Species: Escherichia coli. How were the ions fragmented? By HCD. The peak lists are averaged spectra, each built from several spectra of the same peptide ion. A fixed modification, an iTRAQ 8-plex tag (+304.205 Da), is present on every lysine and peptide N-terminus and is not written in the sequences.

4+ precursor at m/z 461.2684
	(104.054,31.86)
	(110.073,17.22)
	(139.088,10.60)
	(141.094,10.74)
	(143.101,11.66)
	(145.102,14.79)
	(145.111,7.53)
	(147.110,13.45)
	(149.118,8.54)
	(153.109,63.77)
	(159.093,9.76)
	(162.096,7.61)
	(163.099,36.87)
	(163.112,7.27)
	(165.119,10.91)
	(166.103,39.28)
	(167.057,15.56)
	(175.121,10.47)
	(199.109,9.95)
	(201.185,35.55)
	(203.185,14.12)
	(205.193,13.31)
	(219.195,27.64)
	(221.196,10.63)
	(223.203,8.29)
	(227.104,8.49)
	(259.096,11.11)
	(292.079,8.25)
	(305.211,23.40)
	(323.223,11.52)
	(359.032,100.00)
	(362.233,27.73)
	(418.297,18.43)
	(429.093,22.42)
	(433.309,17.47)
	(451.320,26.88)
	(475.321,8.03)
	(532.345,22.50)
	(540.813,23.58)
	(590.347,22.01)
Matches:
1. LGGMVWRADTK, 99%
Modifications: only the fixed ones
Monoisotopic mass: 1841.0443 Da
Cleavages seen: 6 of 10
Residues whose order the peaks leave open: W6-T10
Peak labels:
	(104.054,31.86) [immonium M]
	(110.073,17.22) [none]
	(139.088,10.60) [none]
	(141.094,10.74) [none]
	(143.101,11.66) [none]
	(145.102,14.79) [none]
	(145.111,7.53) [none]
	(147.110,13.45) [none]
	(149.118,8.54) [none]
	(153.109,63.77) [none]
	(159.093,9.76) [immonium W]
	(162.096,7.61) [none]
	(163.099,36.87) [none]
	(163.112,7.27) [none]
	(165.119,10.91) [none]
	(166.103,39.28) [none]
	(167.057,15.56) [none]
	(175.121,10.47) [none]
	(199.109,9.95) [none]
	(201.185,35.55) [none]
	(203.185,14.12) [none]
	(205.193,13.31) [none]
	(219.195,27.64) [none]
	(221.196,10.63) [none]
	(223.203,8.29) [none]
	(227.104,8.49) [none]
	(259.096,11.11) [none]
	(292.079,8.25) [none]
	(305.211,23.40) [intact tag]
	(323.223,11.52) [none]
	(359.032,100.00) [none]
	(362.233,27.73) [none]
	(418.297,18.43) [b1]
	(429.093,22.42) [none]
	(433.309,17.47) [y1-H2O]
	(451.320,26.88) [y1]
	(475.321,8.03) [b2]
	(532.345,22.50) [b3]
	(540.813,23.58) [y6++]
	(590.347,22.01) [y7++]